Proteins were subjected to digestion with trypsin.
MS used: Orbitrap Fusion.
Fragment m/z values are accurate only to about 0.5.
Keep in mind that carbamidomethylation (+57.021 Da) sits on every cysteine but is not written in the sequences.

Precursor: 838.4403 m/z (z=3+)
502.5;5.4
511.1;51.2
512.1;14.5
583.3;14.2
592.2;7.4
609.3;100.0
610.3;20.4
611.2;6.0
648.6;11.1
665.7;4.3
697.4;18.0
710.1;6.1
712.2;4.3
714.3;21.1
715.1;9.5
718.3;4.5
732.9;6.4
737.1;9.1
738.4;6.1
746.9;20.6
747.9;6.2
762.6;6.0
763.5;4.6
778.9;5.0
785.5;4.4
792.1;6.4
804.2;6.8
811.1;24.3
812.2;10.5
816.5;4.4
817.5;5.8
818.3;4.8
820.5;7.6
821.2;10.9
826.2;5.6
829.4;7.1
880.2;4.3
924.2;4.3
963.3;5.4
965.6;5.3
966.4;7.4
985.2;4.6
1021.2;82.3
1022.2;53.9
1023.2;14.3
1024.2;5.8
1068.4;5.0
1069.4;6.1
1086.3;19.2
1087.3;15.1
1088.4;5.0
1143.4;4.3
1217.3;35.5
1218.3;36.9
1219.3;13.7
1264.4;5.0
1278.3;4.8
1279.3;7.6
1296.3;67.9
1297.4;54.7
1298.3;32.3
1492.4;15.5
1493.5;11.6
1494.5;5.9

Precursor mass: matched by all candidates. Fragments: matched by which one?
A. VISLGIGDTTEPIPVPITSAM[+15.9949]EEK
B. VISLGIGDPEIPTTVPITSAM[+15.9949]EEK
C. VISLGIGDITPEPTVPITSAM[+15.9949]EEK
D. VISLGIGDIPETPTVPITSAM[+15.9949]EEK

The answer is A, VISLGIGDTTEPIPVPITSAM[+15.9949]EEK.

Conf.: confident
Labelled peaks: y9^2 (511.1), b6 (583.3), b12^2 (592.2), y11^2 (609.3), b13^2 (648.6), y12^2 (665.7), b14^2 (697.4), y6 (710.1), y13^2 (714.3), b8-18 (737.1), b15^2 (746.9), y14^2 (778.9), y7 (811.1), y7 iso1 (812.2), y15^2 (829.4), y8 (924.2), y9 (1021.2), y9 iso1 (1022.2), b11-18 (1068.4), b11 (1086.3), b11 iso1 (1087.3), y11 (1217.3), b13 (1296.3), b13 iso1 (1297.4), b15 (1492.4), b15 iso1 (1493.5)